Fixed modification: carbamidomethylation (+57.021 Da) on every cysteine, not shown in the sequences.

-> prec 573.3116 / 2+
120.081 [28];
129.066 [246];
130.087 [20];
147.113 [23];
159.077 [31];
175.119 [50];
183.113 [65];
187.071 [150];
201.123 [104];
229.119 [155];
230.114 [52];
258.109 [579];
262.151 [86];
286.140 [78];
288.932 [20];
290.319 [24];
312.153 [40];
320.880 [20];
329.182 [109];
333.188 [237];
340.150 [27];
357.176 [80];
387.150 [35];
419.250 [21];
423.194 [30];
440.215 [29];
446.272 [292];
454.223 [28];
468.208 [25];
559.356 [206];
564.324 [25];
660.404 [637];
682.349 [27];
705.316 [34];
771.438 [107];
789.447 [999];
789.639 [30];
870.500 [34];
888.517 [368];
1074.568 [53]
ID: AGEVETLLASR
Estimated confidence: 99%
Modifications: none
Calculated monoisotopic mass: 1144.6088 Da
Precursor mass error: -0.1 ppm
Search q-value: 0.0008
Protein: Chitin-binding type-2 domain-containing protein (RvY_06655-1, A0A1D1UZB4)
Protein positions: 35-45
Precursor neutral mass: 1144.609 Da
Termini: one end was not made by the enzyme
Order taken from the database: A1-G2
Explained peaks: [(175.119, "y(1) +R"), (262.151, "y(2) +S"), (333.188, "y(3) +A"), (446.272, "y(4) +L"), (559.356, "y(5) +L"), (660.404, "y(6) +T"), (789.447, "y(7) +E"), (888.517, "y(8) +V"), (129.066, "b(2) +AG"), (258.109, "b(3) +E"), (357.176, "b(4) +V"), (771.438, "y(7)-H2O"), (870.500, "y(8)-H2O"), (468.208, "b(5)-H2O"), (230.114, "a(3)"), (329.182, "a(4)"), (159.077, "AS internal"), (187.071, "GE internal"), (201.123, "EV-CO internal"), (229.119, "EV internal"), (286.140, "GEV internal")]

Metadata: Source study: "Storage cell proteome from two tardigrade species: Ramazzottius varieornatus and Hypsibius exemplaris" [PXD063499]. The study covers Ramazzottius varieornatus and Hypsibius exemplaris. Sample details: material: storage cells; treatment: starved 48 h. The peptides result from digestion with trypsin. Tandem mass spectra were obtained on Orbitrap Exploris 480 by means of HCD fragmentation.